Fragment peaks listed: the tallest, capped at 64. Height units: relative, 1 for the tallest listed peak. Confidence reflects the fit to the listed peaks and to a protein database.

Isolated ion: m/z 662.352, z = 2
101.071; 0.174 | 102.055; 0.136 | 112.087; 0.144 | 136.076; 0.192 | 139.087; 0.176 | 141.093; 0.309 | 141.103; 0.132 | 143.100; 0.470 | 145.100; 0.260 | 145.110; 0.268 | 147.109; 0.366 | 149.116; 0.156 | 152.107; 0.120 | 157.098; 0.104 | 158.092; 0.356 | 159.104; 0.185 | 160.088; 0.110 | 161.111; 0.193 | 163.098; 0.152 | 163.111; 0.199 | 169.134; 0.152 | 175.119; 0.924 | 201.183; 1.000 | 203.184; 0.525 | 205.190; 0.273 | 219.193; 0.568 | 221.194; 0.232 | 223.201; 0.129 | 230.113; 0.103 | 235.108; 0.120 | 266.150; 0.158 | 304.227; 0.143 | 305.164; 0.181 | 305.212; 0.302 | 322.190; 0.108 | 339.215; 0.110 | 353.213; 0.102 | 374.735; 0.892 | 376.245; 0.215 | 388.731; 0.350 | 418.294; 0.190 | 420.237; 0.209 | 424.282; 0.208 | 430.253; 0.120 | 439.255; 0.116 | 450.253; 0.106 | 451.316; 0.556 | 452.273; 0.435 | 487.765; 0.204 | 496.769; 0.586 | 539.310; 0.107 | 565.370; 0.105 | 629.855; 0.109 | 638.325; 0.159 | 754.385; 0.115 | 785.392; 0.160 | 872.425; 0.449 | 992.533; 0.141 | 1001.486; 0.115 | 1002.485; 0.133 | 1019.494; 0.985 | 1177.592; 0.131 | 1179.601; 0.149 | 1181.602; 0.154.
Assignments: 175.119 (y(1) +R); 322.190 (y(2) +F); 450.253 (y(3) +Q); 638.325 (y(5) +ST); 785.392 (y(6) +F); 872.425 (y(7) +S); 452.273 (b(1) +[iTRAQ8plex]-F); 539.310 (b(2) +S); 158.092 (y(1)-17); 305.164 (y(2)-17); 424.282 (a(1)); 101.071 (Imm-Q); 112.087 (Imm-R-17); 305.212 (cleaved tag)
ID: [iTRAQ8plex]-FSFSTQFR
Est. probability: 99%
Other contenders: nothing close
Elemental formula: C55[13C]7H90N15[15N]O16 | Matched intensity: 23% | Bond coverage: 6 of 7 | Protein match: Periplasmic protein (MAE_40910, B0JR44) | Protein positions: 106-113 | Observed mass: 1322.689 Da

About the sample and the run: Species: Microcystis aeruginosa. Recorded for this sample: strain: FACHB-905; material: cells; medium: BG-11 with varied phosphorus; time: 7 days; mixed conditions: phosphorus 5.4 mg/L (2 replicates), 0.054 mg/L (3 replicates), 0 mg/L (3 replicates); fraction: SCX fraction 5. Digest: trypsin. Tandem mass spectra were obtained on Q Exactive HF by means of HCD fragmentation.